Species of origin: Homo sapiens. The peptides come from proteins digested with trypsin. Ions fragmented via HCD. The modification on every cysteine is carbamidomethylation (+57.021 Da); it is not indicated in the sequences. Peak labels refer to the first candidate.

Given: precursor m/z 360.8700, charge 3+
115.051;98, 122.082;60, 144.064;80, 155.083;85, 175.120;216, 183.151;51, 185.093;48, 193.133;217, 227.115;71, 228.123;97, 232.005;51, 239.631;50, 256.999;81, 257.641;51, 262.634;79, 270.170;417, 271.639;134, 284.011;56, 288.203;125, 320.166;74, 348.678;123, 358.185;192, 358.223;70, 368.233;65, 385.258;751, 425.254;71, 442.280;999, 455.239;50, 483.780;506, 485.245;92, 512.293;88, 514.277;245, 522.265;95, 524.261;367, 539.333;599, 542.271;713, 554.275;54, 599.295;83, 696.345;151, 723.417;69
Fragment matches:
175.12 → y1+ +R
288.20 → y2+ +I
385.26 → y3+ +P
193.13 → y3++
442.28 → y4+ +G
539.33 → y5+ +P
270.17 → y5++
723.42 → y7+ +PS
483.78 → y9++ +SR
512.29 → y10++ +G
115.05 → b2+ +GG
358.19 → b4+ +SR
455.24 → b5+ +P
228.12 → b5++
542.27 → b6+ +S
271.64 → b6++
320.17 → b7++ +P
696.35 → b8+ +G
348.68 → b8++
368.23 → y3-NH3+
425.25 → y4-NH3+
524.26 → b6-H2O+
262.63 → b6-H2O++
514.28 → a6+
155.08 → internal PG
185.09 → internal PS
Proposed sequence: GGSRPSPGPIR (99%)
Modified residues: none; Precursor error: +4.2 ppm; Explained intensity: 87%; Cleavages seen: 9 of 10; Protein match: Circadian-associated transcriptional repressor (CIART, Q8N365); Location: 53-63; Taxon: Homo sapiens; Measured neutral mass: 1079.588 Da